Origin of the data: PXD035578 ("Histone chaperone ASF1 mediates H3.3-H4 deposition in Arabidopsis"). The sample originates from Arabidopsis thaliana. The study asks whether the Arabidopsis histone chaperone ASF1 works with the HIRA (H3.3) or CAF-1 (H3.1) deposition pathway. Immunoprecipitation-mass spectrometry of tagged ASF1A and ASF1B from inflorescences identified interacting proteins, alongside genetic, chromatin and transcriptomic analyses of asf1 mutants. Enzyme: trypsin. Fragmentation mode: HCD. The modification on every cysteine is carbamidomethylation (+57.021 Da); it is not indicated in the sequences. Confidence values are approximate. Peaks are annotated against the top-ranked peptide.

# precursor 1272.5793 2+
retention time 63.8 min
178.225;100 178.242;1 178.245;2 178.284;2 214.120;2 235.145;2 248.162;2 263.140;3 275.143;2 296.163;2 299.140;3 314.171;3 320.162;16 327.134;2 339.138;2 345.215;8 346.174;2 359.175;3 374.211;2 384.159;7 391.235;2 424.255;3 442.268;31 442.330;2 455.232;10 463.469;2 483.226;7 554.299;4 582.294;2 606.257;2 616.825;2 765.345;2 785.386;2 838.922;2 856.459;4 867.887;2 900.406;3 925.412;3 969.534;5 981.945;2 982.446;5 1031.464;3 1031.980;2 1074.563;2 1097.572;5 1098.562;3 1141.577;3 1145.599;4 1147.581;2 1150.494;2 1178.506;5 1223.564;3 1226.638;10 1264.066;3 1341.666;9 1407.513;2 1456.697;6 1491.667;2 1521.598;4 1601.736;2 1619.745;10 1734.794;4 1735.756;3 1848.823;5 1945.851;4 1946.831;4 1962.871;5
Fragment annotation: y2 +TK (248.162), y3 +P (345.215), y4 +P (442.268), y7 +REE (856.459), y8 +L (969.534), y10 +EQ (1226.638), y11 +D (1341.666), y12 +D (1456.697), y13 +Y (1619.745), y14 +D (1734.794), y14(2+) (867.887), y15 +N (1848.823), y16 +N (1962.871), y16(2+) (981.945), y17(2+) +V (1031.464), b3 +VGY (320.162), b4 +Y (483.226), b5 +V (582.294), b8 +NND (925.412), y4-18 (424.255), y13-18 (1601.736), y16-17 (1945.851), a4 (455.232), a5 (554.299), prec-17(2+) (1264.066), int PPT (296.163), int GYY (384.159)
Plausible peptides:
* VGYYVNNDYDDEQLREEPPTK (firm)
PTMs: none
Molecular formula: C111H162N28O41
Monoisotopic mass: 2543.1452 Da
Precursor mass error: -0.5 ppm
Backbone bonds with an ion: 14 of 20
Residues whose order the peaks leave open: V1-Y3, E12-Q13, R15-E17, T20-K21